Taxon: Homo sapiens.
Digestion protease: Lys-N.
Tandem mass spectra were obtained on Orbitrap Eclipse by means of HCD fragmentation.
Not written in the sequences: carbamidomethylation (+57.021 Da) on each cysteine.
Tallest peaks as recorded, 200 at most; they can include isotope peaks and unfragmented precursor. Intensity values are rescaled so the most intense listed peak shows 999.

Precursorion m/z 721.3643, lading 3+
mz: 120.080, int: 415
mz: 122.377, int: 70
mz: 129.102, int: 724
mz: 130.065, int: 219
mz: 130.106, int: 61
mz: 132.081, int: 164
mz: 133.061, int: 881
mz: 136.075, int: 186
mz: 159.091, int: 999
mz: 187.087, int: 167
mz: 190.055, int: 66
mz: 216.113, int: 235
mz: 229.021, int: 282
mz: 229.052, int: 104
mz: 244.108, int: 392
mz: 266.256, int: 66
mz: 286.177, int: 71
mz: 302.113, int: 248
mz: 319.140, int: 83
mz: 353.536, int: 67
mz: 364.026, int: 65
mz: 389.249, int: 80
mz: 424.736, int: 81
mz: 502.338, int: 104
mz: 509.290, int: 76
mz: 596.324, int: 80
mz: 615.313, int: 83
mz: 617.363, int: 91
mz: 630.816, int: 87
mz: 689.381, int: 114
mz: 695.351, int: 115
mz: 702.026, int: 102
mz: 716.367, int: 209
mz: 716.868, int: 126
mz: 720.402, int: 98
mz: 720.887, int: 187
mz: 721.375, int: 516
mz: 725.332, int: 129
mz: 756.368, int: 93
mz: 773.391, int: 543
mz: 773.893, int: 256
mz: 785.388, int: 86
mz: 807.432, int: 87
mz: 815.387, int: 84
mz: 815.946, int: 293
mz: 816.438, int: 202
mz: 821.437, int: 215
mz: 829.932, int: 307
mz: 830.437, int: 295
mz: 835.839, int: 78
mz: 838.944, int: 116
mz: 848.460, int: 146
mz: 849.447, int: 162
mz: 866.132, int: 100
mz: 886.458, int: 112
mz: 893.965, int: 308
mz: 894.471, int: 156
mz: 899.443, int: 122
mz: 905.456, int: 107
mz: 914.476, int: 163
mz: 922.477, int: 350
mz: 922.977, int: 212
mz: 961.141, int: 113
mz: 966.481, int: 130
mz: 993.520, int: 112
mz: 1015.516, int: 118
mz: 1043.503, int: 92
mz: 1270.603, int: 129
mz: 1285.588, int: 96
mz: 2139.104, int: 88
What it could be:
1. KFLIDGFPRNQDNLQGWN [99%]
Modified residues: none; Calculated monoisotopic mass: 2161.0705 Da; Share of listed intensity explained: 49%; Bonds covered: 9 of 17; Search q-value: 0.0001; From protein: UMP-CMP kinase (CMPK1, P30085); Location: 88-105; Organism: Homo sapiens; Order not fixed by the main ion series: K1-L3, G6-D12
Interpreted peaks: 159.091 = imm W, 133.061 = y1, 773.391 = b13++, 120.080 = imm F, 244.108 = internal-GW, 922.477 = b16++, 893.965 = b15++, 829.932 = b14++, 830.437 = b14++ 13C, 773.893 = b13++ 13C, 302.113 = y2-NH3, 216.113 = internal-GW-CO, 922.977 = b16++ 13C, 716.367 = b12++, 894.471 = b15++ 13C, 725.332 = internal-PRNQDN, 716.868 = b12++ 13C, 1015.516 = b17++, 502.338 = b4, 617.363 = b5, 319.140 = y2, 389.249 = b3